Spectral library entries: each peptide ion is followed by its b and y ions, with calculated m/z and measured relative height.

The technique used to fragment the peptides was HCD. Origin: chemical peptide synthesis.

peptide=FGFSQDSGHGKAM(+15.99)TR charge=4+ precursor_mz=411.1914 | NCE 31
- mz 645.796 abund 1.00 "y(12)++"
- mz 538.251 abund 0.59 "y(10)++"
- mz 480.738 abund 0.38 "y(9)++"
- mz 205.097 abund 0.36 "b(2)"
- mz 679.356 abund 0.24 "y(6)"
- mz 408.711 abund 0.18 "y(7)++"
- mz 602.280 abund 0.16 "y(11)++"
- mz 494.239 abund 0.14 "y(4)"
- mz 437.222 abund 0.11 "y(8)++"
- mz 175.119 abund 0.07 "y(1)"
- mz 622.334 abund 0.06 "y(5)"
- mz 340.181 abund 0.05 "y(6)++"
- mz 276.167 abund 0.05 "y(2)"
- mz 320.828 abund 0.04 "y(9)+++"
- mz 430.867 abund 0.04 "y(12)+++"
- mz 1075.495 abund 0.04 "y(10)"
- mz 272.810 abund 0.03 "y(7)+++"
- mz 816.414 abund 0.02 "y(7)"
- mz 423.202 abund 0.02 "y(3)"
- mz 291.817 abund 0.01 "y(8)+++"
- mz 352.166 abund 0.01 "b(3)"
- mz 960.468 abund 0.01 "y(9)"
- mz 873.436 abund 0.01 "y(8)"

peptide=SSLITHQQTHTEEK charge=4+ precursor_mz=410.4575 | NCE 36
- mz 147.113 abund 1.00 "y(1)"
- mz 506.246 abund 0.84 "y(4)"
- mz 276.155 abund 0.66 "y(2)"
- mz 175.071 abund 0.64 "b(2)"
- mz 569.268 abund 0.52 "y(9)++"
- mz 1000.469 abund 0.38 "y(8)"
- mz 643.305 abund 0.33 "y(5)"
- mz 744.352 abund 0.32 "y(6)"
- mz 619.792 abund 0.20 "y(10)++"
- mz 405.198 abund 0.20 "y(3)"
- mz 872.411 abund 0.15 "y(7)"
- mz 203.103 abund 0.13 "y(3)++"

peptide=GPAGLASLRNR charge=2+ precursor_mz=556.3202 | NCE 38
- mz 155.081 abund 1.00 "b(2)"
- mz 226.119 abund 0.48 "b(3)"
- mz 175.119 abund 0.45 "y(1)"
- mz 527.809 abund 0.41 "y(10)++"
- mz 283.140 abund 0.40 "b(4)"
- mz 716.416 abund 0.31 "y(6)"
- mz 443.764 abund 0.27 "y(8)++"
- mz 886.522 abund 0.24 "y(8)"
- mz 957.559 abund 0.22 "y(9)"
- mz 645.379 abund 0.18 "y(5)"
- mz 289.162 abund 0.18 "y(2)"
- mz 937.521 abund 0.16 "b(10)"
- mz 396.224 abund 0.15 "b(5)"
- mz 823.478 abund 0.09 "b(9)"
- mz 358.712 abund 0.08 "y(6)++"
- mz 415.254 abund 0.08 "y(7)++"
- mz 479.283 abund 0.08 "y(9)++"
- mz 829.500 abund 0.07 "y(7)"
- mz 558.347 abund 0.06 "y(4)"
- mz 467.261 abund 0.06 "b(6)"
- mz 445.263 abund 0.04 "y(3)"
- mz 323.193 abund 0.02 "y(5)++"
- mz 554.293 abund 0.01 "b(7)"
- mz 667.377 abund 0.01 "b(8)"

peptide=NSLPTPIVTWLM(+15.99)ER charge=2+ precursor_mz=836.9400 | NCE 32
- mz 1358.714 abund 1.00 "y(11)"
- mz 1160.613 abund 0.79 "y(9)"
- mz 315.166 abund 0.74 "b(3)"
- mz 202.082 abund 0.56 "b(2)"
- mz 950.476 abund 0.48 "y(7)"
- mz 851.408 abund 0.46 "y(6)"
- mz 580.810 abund 0.41 "y(9)++"
- mz 750.360 abund 0.25 "y(5)"
- mz 175.119 abund 0.20 "y(1)"
- mz 564.281 abund 0.14 "y(4)"
- mz 1261.661 abund 0.12 "y(10)"
- mz 631.334 abund 0.08 "y(10)++"
- mz 1063.560 abund 0.06 "y(8)"
- mz 451.197 abund 0.05 "y(3)"
- mz 412.219 abund 0.05 "b(4)"

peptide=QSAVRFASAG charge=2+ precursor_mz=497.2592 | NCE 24
- mz 147.076 abund 1.00 "y(2)"
- mz 778.421 abund 0.89 "y(8)"
- mz 234.108 abund 0.70 "y(3)"
- mz 608.315 abund 0.54 "y(6)"
- mz 865.453 abund 0.45 "y(9)"
- mz 216.098 abund 0.44 "b(2)"
- mz 707.383 abund 0.38 "y(7)"
- mz 760.410 abund 0.36 "b(7)"
- mz 847.442 abund 0.34 "b(8)"
- mz 424.225 abund 0.29 "b(8)++"
- mz 459.743 abund 0.27 "b(9)++"
- mz 287.135 abund 0.20 "b(3)"
- mz 452.214 abund 0.11 "y(5)"
- mz 380.709 abund 0.10 "b(7)++"
- mz 689.373 abund 0.07 "b(6)"
- mz 305.146 abund 0.07 "y(4)"
- mz 386.203 abund 0.07 "b(4)"
- mz 542.305 abund 0.07 "b(5)"
- mz 433.230 abund 0.05 "y(9)++"
- mz 389.714 abund 0.05 "y(8)++"

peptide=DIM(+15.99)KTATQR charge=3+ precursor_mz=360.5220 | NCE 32
- mz 576.310 abund 1.00 "y(5)"
- mz 175.119 abund 0.84 "y(1)"
- mz 475.262 abund 0.68 "y(4)"
- mz 404.225 abund 0.51 "y(3)"
- mz 303.178 abund 0.38 "y(2)"
- mz 704.405 abund 0.18 "y(6)"
- mz 426.224 abund 0.14 "y(7)++"

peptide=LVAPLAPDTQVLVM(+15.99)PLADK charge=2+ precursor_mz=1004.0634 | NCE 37
- mz 543.314 abund 1.00 "y(5)"
- mz 213.160 abund 0.60 "b(2)"
- mz 690.349 abund 0.34 "y(6)"
- mz 333.177 abund 0.32 "y(3)"
- mz 284.197 abund 0.20 "b(3)"
- mz 262.140 abund 0.20 "y(2)"
- mz 902.502 abund 0.19 "y(8)"
- mz 789.417 abund 0.17 "y(7)"
- mz 381.250 abund 0.16 "b(4)"
- mz 1442.756 abund 0.15 "y(13)"
- mz 494.334 abund 0.13 "b(5)"
- mz 147.113 abund 0.12 "y(1)"
- mz 1001.570 abund 0.11 "y(9)"
- mz 446.261 abund 0.10 "y(4)"
- mz 565.371 abund 0.06 "b(6)"
- mz 1230.676 abund 0.04 "y(11)"
- mz 721.882 abund 0.04 "y(13)++"
- mz 1006.557 abund 0.03 "b(10)"
- mz 1345.703 abund 0.02 "y(12)"
- mz 1129.629 abund 0.02 "y(10)"
- mz 1513.793 abund 0.02 "y(14)"

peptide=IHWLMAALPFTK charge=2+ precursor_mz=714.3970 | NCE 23
- mz 1177.644 abund 1.00 "y(10)"
- mz 251.150 abund 0.89 "b(2)"
- mz 657.855 abund 0.50 "y(11)++"
- mz 492.282 abund 0.43 "y(4)"
- mz 878.480 abund 0.31 "y(8)"
- mz 437.230 abund 0.25 "b(3)"
- mz 936.512 abund 0.21 "b(8)"
- mz 991.565 abund 0.21 "y(9)"
- mz 823.428 abund 0.16 "b(7)"
- mz 550.314 abund 0.15 "b(4)"
- mz 747.440 abund 0.12 "y(7)"
- mz 147.113 abund 0.11 "y(1)"

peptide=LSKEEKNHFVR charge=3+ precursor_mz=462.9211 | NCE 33
- mz 637.336 abund 1.00 "y(10)++"
- mz 593.820 abund 0.54 "y(9)++"
- mz 421.256 abund 0.50 "y(3)"
- mz 175.119 abund 0.49 "y(1)"
- mz 558.315 abund 0.46 "y(4)"
- mz 672.358 abund 0.42 "y(5)"
- mz 529.773 abund 0.37 "y(8)++"
- mz 929.495 abund 0.29 "y(7)"
- mz 1058.538 abund 0.28 "y(8)"
- mz 800.453 abund 0.26 "y(6)"
- mz 274.187 abund 0.16 "y(2)"
- mz 465.251 abund 0.15 "y(7)++"
- mz 279.661 abund 0.14 "y(4)++"
- mz 201.123 abund 0.12 "b(2)"
- mz 400.730 abund 0.11 "y(6)++"

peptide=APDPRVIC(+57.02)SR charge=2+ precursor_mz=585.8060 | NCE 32
- mz 444.248 abund 1.00 "y(7)++"
- mz 634.334 abund 0.01 "y(5)"
- mz 175.119 abund 0.01 "y(1)"
- mz 535.266 abund 0.01 "y(4)"
- mz 501.761 abund 0.01 "y(8)++"
- mz 284.124 abund 0.01 "b(3)"
- mz 996.493 abund 0.01 "b(9)"
- mz 422.182 abund 0.01 "y(3)"
- mz 262.151 abund 0.01 "y(2)"
- mz 749.430 abund 0.01 "b(7)"
- mz 550.287 abund 0.01 "y(9)++"
- mz 395.721 abund 0.01 "y(6)++"
- mz 169.097 abund 0.01 "b(2)"
- mz 537.278 abund 0.01 "b(5)"
- mz 887.488 abund 0.01 "y(7)"
- mz 909.461 abund 0.01 "b(8)"

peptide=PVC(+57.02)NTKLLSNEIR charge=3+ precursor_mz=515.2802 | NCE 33
- mz 618.321 abund 1.00 "y(5)"
- mz 731.405 abund 0.91 "y(6)"
- mz 674.356 abund 0.77 "y(11)++"
- mz 175.119 abund 0.73 "y(1)"
- mz 723.890 abund 0.60 "y(12)++"
- mz 844.489 abund 0.48 "y(7)"
- mz 288.203 abund 0.45 "y(2)"
- mz 197.128 abund 0.42 "b(2)"
- mz 531.289 abund 0.27 "y(4)"
- mz 700.345 abund 0.23 "b(6)"
- mz 357.159 abund 0.20 "b(3)"
- mz 813.429 abund 0.14 "b(7)"
- mz 407.218 abund 0.12 "b(7)++"
- mz 685.361 abund 0.10 "b(12)++"
- mz 594.341 abund 0.10 "y(10)++"